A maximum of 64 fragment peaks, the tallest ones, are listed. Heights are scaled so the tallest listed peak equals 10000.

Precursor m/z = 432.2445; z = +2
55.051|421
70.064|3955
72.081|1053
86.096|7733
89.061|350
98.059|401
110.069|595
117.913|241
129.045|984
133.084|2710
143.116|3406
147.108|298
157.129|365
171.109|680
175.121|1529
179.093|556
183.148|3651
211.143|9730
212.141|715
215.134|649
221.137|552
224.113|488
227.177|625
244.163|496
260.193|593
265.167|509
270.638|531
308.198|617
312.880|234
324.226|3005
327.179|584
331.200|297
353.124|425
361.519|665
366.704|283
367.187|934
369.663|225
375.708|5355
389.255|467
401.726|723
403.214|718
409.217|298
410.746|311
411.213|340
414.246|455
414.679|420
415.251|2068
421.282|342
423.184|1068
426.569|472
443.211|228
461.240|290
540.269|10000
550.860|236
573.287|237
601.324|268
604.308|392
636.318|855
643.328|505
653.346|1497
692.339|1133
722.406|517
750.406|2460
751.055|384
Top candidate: LPLPMHR [fairly confident, 90%]
Elemental formula: C39H66N12O8S
Theoretical neutral mass: 862.4847 Da
Error: -11.9 ppm
Share of listed intensity explained: 64%
Source protein: Coiled-coil domain containing 105 (CCDC105, A0A3Q2HKU9)
Position in protein: 109-115
Species: Equus caballus
Observed mass: 862.474 Da
Ion assignments: 175.12 -> y1 | 443.21 -> y3 | 540.27 -> y4 | 270.64 -> y4++ | 653.35 -> y5 | 327.18 -> y5++ | 750.41 -> y6 | 375.71 -> y6++ | 211.14 -> b2 | 324.23 -> b3 | 421.28 -> b4 | 636.32 -> y5-NH3 | 367.19 -> y6-NH3++ | 183.15 -> a2 | 308.20 -> internal-PLP | 70.06 -> immonium P | 86.10 -> immonium L/I | 110.07 -> immonium H

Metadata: The sample is from Equus caballus. Sample conditions: material: spermatozoa; method: reversed-phase UHPLC, positive ESI, Q-TOF, auto MS/MS, label-free. The digest was prepared with trypsin. Fragmentation = CID.